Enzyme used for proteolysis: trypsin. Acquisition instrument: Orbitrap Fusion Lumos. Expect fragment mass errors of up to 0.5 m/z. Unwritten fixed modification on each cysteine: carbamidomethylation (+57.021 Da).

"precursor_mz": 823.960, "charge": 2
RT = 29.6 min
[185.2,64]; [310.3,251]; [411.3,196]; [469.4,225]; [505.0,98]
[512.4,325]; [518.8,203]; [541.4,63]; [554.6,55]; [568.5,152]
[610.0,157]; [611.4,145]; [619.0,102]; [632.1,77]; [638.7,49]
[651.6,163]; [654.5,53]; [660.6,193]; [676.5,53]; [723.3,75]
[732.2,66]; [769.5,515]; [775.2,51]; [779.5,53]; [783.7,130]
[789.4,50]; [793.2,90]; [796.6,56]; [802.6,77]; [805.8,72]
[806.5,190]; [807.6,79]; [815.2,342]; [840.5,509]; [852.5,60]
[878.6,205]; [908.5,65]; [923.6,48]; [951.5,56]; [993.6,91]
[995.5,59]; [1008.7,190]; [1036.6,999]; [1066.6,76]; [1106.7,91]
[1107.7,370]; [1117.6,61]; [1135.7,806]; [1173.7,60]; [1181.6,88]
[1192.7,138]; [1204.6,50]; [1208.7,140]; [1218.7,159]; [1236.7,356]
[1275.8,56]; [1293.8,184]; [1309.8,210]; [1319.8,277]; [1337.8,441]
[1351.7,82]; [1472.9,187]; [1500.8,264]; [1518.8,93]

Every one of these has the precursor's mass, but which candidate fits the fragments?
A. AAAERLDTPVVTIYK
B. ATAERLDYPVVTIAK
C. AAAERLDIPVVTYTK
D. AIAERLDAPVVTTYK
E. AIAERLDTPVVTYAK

Choice D, AIAERLDAPVVTTYK. b and y ions with a match: 4 for A, 1 for B, 13 for C, 24 for D and 11 for E.

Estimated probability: 99%
What each peak is:
b10: 1036.6
b11: 1135.7
b7: 769.5
b8: 840.5
b13: 1337.8
a11: 1107.7
b12: 1236.7
p-18^2: 815.2
y4: 512.4
b13-18: 1319.8
b14: 1500.8
y2: 310.3
b9^2: 469.4
a13: 1309.8
y8: 878.6
b10^2: 518.8
y3: 411.3
a14: 1472.9
b12-18: 1218.7
b11^2: 568.5
y5: 611.4
a12: 1208.7
b12^2: 619.0
y9: 993.6
y10: 1106.7
y11^2: 632.1
y13^2: 732.2
b2: 185.2
b5: 541.4
b11-18: 1117.6
y14-18^2: 779.5
b6: 654.5
y7-18: 789.4